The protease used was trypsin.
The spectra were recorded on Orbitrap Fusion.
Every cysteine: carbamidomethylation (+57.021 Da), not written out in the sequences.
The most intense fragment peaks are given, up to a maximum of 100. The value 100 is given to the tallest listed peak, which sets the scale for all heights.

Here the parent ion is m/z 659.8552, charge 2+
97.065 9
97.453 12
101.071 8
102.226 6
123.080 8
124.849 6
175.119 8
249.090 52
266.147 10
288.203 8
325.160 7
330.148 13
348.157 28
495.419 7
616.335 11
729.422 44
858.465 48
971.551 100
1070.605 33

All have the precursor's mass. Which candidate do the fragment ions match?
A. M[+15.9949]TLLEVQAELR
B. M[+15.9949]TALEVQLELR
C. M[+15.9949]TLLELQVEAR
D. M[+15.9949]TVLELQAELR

Chosen: D (M[+15.9949]TVLELQAELR). Matches (b and y ions) = 5 for A, 4 for B, 3 for C and 9 for D.

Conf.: very high
Annotated peaks:
- imm Q, 101.071
- y_1, 175.119
- b_2, 249.090
- y_2, 288.203
- b_3-18, 330.148
- b_3, 348.157
- y_5, 616.335
- y_6, 729.422
- y_7, 858.465
- y_8, 971.551
- y_9, 1070.605